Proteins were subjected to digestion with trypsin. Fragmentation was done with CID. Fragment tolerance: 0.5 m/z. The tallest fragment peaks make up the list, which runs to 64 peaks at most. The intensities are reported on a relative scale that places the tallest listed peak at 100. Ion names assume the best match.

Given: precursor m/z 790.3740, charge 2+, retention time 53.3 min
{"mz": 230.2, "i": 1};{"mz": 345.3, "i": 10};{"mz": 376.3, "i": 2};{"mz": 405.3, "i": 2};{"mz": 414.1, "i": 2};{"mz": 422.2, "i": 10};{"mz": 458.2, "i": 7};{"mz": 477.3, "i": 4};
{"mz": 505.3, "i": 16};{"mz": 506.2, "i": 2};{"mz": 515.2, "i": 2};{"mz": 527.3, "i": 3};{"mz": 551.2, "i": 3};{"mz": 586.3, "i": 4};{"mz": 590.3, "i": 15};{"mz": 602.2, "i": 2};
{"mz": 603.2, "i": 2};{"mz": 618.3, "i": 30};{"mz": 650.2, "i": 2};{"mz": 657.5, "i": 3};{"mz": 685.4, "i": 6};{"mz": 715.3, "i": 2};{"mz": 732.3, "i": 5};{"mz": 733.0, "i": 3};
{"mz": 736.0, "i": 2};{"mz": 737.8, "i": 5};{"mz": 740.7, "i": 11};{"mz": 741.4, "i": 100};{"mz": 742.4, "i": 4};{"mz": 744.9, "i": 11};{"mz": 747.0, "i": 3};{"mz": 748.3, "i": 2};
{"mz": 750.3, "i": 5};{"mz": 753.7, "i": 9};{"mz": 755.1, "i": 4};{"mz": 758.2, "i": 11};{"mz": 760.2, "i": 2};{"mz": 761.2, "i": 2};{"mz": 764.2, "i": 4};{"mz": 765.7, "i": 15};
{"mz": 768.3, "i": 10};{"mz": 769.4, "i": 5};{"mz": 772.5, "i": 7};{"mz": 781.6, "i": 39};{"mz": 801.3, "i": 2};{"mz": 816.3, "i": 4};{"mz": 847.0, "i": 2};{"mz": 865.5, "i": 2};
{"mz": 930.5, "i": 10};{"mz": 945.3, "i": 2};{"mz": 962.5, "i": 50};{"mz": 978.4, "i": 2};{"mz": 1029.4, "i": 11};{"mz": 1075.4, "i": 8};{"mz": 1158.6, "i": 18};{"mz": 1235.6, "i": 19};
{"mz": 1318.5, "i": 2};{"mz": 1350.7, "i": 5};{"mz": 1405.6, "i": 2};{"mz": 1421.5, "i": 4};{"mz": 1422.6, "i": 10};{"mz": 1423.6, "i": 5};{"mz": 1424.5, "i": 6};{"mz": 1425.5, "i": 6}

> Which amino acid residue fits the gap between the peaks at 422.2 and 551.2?
Difference 129.0, in line with glutamate (E) (residue mass 129.0).

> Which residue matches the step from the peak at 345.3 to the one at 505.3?
The observed gap, 160.0, agrees with the residue mass of cysteine (C) with carbamidomethylation, 160.0.

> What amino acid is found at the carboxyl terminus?
Arginine [R].

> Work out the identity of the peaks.
345.3 [b1] | 422.2 [y3] | 477.3 [a2] | 505.3 [b2] | 506.2 [b2 iso1] | 551.2 [y4] | 590.3 [a3] | 618.3 [b3] | 650.2 [y5] | 764.2 [y6] | 781.6 [prec-H2O++] | 930.5 [b6] | 945.3 [y8-NH3] | 962.5 [y8] | 1029.4 [b7] | 1075.4 [y9] | 1158.6 [b8] | 1235.6 [y10] | 1318.5 [b9] | 1405.6 [b10]

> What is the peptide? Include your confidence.
[TMT6plex]-DC[Carbamidomethyl]LPTNVEC[Carbamidomethyl]SR - almost certain

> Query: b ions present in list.
b1, b2, b3, b6, b7, b8, b9 and b10.